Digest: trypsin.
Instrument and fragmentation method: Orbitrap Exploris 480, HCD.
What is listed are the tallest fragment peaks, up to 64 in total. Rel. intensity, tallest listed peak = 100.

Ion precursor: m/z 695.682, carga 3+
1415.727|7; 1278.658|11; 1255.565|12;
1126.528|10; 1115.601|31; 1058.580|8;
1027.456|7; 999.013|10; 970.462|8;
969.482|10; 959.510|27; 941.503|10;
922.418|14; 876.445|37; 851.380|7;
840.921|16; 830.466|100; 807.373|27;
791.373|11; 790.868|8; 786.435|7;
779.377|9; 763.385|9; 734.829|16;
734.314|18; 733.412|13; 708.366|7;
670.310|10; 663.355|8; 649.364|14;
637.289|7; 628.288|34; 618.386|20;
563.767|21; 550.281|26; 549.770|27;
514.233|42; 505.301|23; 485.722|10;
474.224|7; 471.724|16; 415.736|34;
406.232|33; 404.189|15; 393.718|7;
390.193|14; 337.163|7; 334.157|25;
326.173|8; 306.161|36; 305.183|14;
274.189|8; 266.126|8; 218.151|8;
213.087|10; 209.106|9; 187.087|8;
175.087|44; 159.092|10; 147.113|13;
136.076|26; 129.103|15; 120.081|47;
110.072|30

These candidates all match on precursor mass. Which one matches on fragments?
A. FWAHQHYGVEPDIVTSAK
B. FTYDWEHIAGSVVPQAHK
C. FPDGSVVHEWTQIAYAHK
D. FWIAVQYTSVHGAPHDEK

Final answer: A, FWAHQHYGVEPDIVTSAK.

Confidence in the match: firm, 99%
Peaks accounted for:
- 110.072: Imm-H
- 120.081: Imm-F
- 129.103: y1-18
- 136.076: Imm-Y
- 147.113: y1
- 159.092: Imm-W
- 209.106: internal AH
- 213.087: internal PD
- 218.151: y2
- 266.126: internal HQ
- 305.183: y3
- 306.161: a2
- 326.173: internal VEP
- 334.157: b2
- 337.163: internal AHQ
- 404.189: b6^2
- 406.232: y4
- 415.736: y8^2
- 474.224: internal AHQH
- 485.722: b7^2
- 505.301: y5
- 514.233: b8^2
- 563.767: b9^2
- 618.386: y6
- 628.288: b10^2
- 670.310: b5
- 708.366: y13^2
- 733.412: y7
- 763.385: y14-18^2
- 779.377: a6
- 790.868: b13^2
- 791.373: b13^2+i
- 807.373: b6
- 830.466: y8
- 840.921: y15^2
- 876.445: y16^2
- 941.503: y9-18
- 959.510: y9
- 969.482: y17^2
- 1027.456: b8
- 1058.580: y10
- 1115.601: y11
- 1126.528: b9
- 1255.565: b10
- 1278.658: y12
- 1415.727: y13